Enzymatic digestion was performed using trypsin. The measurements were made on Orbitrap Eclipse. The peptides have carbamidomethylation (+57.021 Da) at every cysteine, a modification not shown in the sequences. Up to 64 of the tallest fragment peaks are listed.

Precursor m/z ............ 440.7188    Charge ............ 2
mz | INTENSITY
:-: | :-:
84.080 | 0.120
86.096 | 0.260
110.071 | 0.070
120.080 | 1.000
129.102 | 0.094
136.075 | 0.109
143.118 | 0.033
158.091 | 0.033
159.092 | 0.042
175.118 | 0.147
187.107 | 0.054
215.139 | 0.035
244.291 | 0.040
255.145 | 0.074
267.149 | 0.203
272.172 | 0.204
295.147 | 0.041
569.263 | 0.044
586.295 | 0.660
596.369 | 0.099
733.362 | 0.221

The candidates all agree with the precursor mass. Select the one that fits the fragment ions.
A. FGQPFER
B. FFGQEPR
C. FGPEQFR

The peptide is FFGQEPR (B). The b and y ions that match come to 2 for A, 5 for B and 2 for C.

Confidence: very high
Peak identities: 120.080 immonium F | 586.295 y5 | 733.362 y6 | 272.172 y2 | 267.149 a2 | 175.118 y1 | 255.145 y2-NH3 | 569.263 y5-NH3 | 295.147 b2 | 158.091 y1-NH3